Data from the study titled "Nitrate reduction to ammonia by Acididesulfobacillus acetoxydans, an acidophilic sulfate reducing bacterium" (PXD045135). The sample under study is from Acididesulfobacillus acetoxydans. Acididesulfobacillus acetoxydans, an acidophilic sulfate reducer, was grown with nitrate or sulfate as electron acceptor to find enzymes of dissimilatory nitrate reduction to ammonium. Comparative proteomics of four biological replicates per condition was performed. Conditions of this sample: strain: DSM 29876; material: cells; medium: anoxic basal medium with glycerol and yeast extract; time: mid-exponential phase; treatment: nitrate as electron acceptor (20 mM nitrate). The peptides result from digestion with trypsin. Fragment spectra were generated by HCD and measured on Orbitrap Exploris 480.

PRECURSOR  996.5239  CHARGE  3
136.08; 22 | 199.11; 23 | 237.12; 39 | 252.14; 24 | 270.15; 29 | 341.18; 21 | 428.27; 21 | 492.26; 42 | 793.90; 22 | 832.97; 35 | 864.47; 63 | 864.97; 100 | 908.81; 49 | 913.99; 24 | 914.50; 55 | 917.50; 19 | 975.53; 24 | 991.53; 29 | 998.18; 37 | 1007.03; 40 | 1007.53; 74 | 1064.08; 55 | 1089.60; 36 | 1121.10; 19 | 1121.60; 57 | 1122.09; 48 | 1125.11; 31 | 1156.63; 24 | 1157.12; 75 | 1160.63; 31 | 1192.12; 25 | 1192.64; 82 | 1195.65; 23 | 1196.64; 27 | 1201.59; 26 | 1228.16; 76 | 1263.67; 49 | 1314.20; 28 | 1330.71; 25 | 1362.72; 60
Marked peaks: y4+ = 492.26, y9+ = 991.53, y16++ = 864.47, y17++ +V = 913.99, y18++ +W = 1007.03, y20++ +DL = 1121.10, y21++ +A = 1156.63, y22++ +A = 1192.12, a2+ = 237.12, internal PTA-H2O = 252.14, internal PTA = 270.15, internal PTAA = 341.18, imm. Y = 136.08, y16++ isotope = 864.97, y18++ isotope = 1007.53
Rank 1: YTPTAAAADLWVPIRPGTDTALVDGM(ox)IR (probable)
Modifications: oxidation on M26
Calculated monoisotopic mass: 2986.5222 Da
Mass error: +9.2 ppm
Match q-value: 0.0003
Species: Acididesulfobacillus acetoxydans
Order not shown by the fragments: Y1-A6, D9-L10, P13-D19, T20-D24, G25-R28